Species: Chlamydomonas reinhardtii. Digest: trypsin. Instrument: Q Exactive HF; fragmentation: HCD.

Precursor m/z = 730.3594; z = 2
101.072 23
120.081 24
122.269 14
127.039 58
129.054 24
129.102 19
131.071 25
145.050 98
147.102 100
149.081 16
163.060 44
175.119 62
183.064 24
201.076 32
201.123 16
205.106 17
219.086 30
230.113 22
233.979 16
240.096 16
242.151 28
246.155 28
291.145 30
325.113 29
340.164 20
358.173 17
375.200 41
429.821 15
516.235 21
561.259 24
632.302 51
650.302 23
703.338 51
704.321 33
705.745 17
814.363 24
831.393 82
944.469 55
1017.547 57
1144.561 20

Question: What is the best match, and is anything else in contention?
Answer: ASTQQLQAAADEAR
Conf.: 99%

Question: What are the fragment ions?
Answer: [(101.072, "immonium Q"), (175.119, "y1+"), (246.155, "y2+"), (358.173, "y3-NH3+"), (375.200, "y3+"), (516.235, "b5+"), (561.259, "y5+"), (632.302, "y6+"), (703.338, "y7+"), (814.363, "y8-NH3+"), (831.393, "y8+"), (944.469, "y9+")]

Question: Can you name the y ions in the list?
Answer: y1, y2, y3, y5, y6, y7, y8 and y9.

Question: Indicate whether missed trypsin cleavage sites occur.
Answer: There are none.

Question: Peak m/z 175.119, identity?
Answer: Ion: y1+. m/z: 175.119. Corresponds to the last residue (R), charge 1+.